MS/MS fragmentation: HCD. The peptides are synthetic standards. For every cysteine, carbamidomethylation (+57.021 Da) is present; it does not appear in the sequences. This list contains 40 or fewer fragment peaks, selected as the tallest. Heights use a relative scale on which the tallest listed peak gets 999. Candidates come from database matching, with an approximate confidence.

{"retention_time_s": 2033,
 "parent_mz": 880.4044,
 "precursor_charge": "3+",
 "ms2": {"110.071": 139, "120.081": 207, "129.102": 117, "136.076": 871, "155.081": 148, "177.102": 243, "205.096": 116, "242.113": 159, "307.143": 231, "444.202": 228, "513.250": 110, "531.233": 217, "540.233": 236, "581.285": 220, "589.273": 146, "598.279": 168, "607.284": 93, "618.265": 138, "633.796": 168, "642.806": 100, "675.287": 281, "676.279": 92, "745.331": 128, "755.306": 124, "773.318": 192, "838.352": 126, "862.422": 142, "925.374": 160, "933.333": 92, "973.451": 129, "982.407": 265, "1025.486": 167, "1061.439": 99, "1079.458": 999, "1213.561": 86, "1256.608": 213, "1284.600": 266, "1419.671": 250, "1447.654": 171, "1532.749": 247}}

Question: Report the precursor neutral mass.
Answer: The neutral mass is 2638.191 Da, from (m/z − 1.00728) × 3.

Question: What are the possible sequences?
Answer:
1) GFGYRPPSYSTAYLPGSYGSSHCK | 0.99

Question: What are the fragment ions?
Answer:
immonium H	110.071
immonium F	120.081
y_1-H2O	129.102
immonium Y	136.076
PG internal	155.081
a_2	177.102
b_2	205.096
PGS internal	242.113
y_2	307.143
y_3	444.202
b_9^2	513.250
y_4	531.233
y_10^2	540.233
b_5	581.285
b_11-H2O^2	598.279
b_11^2	607.284
y_5	618.265
b_12-H2O^2	633.796
b_12^2	642.806
y_6	675.287
y_7	838.352
b_8	862.422
y_8	925.374
y_9	982.407
b_9	1025.486
y_10-H2O	1061.439
y_10	1079.458
b_11	1213.561
a_12	1256.608
b_12	1284.600
a_13	1419.671
b_13	1447.654

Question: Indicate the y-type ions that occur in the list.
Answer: y2, y3, y4, y5, y6, y7, y8, y9 and y10.

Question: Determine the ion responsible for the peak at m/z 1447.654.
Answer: The m/z 1447.654 peak is b_13, meaning the first 13 residues (GFGYRPPSYSTAY), charge 1+.